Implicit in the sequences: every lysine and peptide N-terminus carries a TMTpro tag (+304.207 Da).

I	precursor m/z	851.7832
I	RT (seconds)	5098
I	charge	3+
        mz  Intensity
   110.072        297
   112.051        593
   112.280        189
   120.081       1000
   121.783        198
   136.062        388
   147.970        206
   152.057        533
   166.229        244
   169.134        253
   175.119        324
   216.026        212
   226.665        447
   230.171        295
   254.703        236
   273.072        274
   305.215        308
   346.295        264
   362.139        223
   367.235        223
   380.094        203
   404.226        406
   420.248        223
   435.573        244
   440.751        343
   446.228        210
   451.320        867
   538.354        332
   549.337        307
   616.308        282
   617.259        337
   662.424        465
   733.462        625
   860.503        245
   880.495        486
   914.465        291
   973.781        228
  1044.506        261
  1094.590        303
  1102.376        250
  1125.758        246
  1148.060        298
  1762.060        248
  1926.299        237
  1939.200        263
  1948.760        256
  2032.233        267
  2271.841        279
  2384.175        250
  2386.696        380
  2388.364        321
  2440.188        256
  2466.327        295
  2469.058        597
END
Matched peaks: {"y1 +R": 175.119, "y3 +QT": 404.226, "y5 +PD": 616.308, "y8 +VAQ": 914.465, "b2 +ML": 549.337, "b3 +I": 662.424, "b4 +A": 733.462, "b5 +M[Oxidation]": 880.495, "b7 +VD": 1094.590, "internal M[Oxidation]VD": 362.139, "F immonium": 120.081, "intact tag": 305.215}
What it could be:
- MLIAM[Oxidation]VDVIFADVAQPDQTR, probability 0.90
Modified residues: oxidation on M5 | Chemical formula: C106[13C]7H186N26[15N]2O34S2 | Theoretical neutral mass: 2552.3303 Da | Mass error: -1.0 ppm | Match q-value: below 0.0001 | Protein: rRNA 2'-O-methyltransferase fibrillarin (FBL, P22087) | Measured neutral mass: 2552.328 Da | Order not fixed by the main ion series: M1-L2, V6-D7, V8-D12, V13-Q15, P16-D17, Q18-T19

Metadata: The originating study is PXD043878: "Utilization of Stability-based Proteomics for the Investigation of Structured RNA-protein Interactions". Biological source: Homo sapiens. Experimental condition: strain: LNCaP; material: nuclear lysate. The sample was digested using trypsin. The fragmentation method was HCD, and the measurements were made on Orbitrap Exploris 480.